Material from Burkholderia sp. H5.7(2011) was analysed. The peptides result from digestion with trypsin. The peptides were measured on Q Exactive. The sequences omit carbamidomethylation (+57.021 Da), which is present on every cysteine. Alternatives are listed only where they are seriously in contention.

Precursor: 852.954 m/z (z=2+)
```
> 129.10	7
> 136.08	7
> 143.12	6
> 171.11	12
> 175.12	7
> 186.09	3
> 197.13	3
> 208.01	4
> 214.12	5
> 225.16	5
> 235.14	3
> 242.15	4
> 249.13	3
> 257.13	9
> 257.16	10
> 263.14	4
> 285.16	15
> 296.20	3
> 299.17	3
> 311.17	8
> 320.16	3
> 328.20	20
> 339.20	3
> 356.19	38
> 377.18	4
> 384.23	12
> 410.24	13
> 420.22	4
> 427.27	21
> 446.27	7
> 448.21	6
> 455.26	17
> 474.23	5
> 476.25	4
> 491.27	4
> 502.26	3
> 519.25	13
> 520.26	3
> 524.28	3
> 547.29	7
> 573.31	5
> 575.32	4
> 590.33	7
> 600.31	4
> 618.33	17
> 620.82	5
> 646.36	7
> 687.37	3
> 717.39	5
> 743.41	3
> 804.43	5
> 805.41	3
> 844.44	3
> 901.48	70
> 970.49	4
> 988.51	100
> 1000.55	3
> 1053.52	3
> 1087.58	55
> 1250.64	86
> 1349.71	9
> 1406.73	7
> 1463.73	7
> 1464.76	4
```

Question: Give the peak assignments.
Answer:
175.12 → y1
446.27 → y4
575.32 → y5
646.36 → y6
1087.58 → y11
1250.64 → y12
1349.71 → y13
1406.73 → y14
171.11 → b2
242.15 → b3
299.17 → b4
356.19 → b5
455.26 → b6
618.33 → b7
717.39 → b8
804.43 → b9
901.48 → b10
988.51 → b11
600.31 → b7-H2O
970.49 → b11-H2O
143.12 → a2
328.20 → a5
427.27 → a6
590.33 → a7
844.44 → prec-NH3(2+)
186.09 → internal AGG
214.12 → internal GGV
235.14 → internal VY-CO
257.13 → internal AAGG
263.14 → internal VY
285.16 → internal AGGV
320.16 → internal GVY
377.18 → internal GGVY
136.08 → immonium Y

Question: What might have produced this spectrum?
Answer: VAAGGVYVSPSAAESLAR
Confidence: very high, 99%

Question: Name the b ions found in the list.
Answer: b2, b3, b4, b5, b6, b7, b8, b9, b10 and b11.